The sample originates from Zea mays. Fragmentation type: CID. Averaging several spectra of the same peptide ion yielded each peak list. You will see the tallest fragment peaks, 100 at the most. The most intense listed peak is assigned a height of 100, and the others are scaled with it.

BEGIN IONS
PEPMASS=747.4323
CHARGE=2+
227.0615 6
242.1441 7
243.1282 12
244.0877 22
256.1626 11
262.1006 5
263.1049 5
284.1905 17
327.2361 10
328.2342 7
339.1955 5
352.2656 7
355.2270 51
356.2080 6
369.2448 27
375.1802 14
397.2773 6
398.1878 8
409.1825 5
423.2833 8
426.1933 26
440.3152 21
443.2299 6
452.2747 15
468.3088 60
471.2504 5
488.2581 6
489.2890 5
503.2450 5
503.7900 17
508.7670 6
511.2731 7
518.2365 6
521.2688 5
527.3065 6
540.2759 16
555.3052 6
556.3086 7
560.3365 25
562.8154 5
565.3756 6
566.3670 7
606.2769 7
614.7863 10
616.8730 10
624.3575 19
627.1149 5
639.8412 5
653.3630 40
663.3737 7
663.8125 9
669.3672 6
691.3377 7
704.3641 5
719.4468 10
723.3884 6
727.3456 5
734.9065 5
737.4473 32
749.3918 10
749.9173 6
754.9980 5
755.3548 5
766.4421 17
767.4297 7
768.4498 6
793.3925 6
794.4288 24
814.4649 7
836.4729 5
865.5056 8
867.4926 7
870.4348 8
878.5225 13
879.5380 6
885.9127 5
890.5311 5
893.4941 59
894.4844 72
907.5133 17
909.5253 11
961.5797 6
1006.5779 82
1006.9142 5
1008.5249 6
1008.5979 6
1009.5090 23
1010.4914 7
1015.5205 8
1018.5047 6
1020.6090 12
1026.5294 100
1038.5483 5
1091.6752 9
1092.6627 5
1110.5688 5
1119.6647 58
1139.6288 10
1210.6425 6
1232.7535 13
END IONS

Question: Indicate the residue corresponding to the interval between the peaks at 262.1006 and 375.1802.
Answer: Gap 113.0796: leucine or isoleucine (L/I), residue mass 113.0841.

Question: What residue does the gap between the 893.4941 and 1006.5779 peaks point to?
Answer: Gap of 113.0838 observed, consistent with residue mass 113.0841 for leucine or isoleucine (L/I).

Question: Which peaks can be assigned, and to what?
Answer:
* 242.14 = internal VAA
* 243.13 = internal LE
* 244.09 = y2-H2O
* 256.16 = internal AAL
* 262.10 = y2
* 284.19 = b3
* 327.24 = a4
* 355.23 = b4
* 356.21 = internal LLE
* 375.18 = y3
* 426.19 = internal PN(+0.98)GGV
* 440.32 = a5
* 468.31 = b5
* 471.25 = y4-NH3
* 488.26 = y4
* 565.38 = b6
* 663.37 = b7-NH3
* 766.44 = a9
* 794.43 = b9
* 814.46 = y8
* 865.51 = a10
* 893.49 = b10
* 1006.58 = b11
* 1008.52 = y10-H2O
* 1009.51 = y10-NH3
* 1026.53 = y10
* 1091.68 = a12
* 1092.66 = a12 isotope
* 1119.66 = b12
* 1139.63 = y11
* 1210.64 = y12
* 1232.75 = b13

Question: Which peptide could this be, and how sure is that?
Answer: LVAALPN(+0.98)GGVLLLEN
Match confidence: 0.99

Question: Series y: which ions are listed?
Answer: y2, y3, y4, y8, y10, y11 and y12.